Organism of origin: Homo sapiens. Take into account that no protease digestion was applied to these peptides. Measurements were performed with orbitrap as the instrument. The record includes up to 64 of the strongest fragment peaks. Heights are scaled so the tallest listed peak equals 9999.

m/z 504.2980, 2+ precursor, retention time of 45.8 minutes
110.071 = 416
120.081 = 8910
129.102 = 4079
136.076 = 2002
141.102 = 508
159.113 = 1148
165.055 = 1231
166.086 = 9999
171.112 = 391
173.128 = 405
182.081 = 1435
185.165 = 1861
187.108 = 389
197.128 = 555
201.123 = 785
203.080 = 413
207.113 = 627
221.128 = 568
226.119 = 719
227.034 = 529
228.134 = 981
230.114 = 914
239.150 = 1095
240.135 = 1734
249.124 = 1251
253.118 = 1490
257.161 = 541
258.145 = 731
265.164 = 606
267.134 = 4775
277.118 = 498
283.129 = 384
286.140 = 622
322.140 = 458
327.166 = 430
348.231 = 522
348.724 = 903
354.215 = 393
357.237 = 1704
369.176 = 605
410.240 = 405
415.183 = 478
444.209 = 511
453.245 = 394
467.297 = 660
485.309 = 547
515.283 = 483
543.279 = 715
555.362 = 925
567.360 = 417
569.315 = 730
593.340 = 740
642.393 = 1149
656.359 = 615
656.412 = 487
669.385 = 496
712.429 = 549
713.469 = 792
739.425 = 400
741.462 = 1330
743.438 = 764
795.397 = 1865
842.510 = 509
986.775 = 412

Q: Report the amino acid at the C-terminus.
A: Phenylalanine, symbol F.

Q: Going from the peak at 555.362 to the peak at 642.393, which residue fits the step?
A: That is a gap of 87.031, so it matches serine (S) (residue mass 87.032).

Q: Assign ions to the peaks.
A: y1 +F = 166.086 | y2 +T = 267.134 | b2 +KQ = 257.161 | b5 +KGL = 555.362 | b6 +S = 642.393 | b7 +V = 741.462 | b8 +T = 842.510 | y2-H2O = 249.124 | b2-H2O = 239.150 | b2-NH3 = 240.135 | a7 = 713.469 | int SV-CO = 159.113 | int GL = 171.112 | int LS-CO = 173.128 | int SV = 187.108 | int LS = 201.123 | int GLS = 258.145 | immonium F = 120.081

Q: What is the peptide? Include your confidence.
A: KQKGLSVTF
ID confidence: very high, 99%
Next best: none found

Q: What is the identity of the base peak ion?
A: What appears at m/z 166.086 is y1, namely the last residue (F), charge 1+.

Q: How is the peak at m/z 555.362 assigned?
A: The identity of the m/z 555.362 peak is b5: the first 5 residues (KQKGL), charge 1+.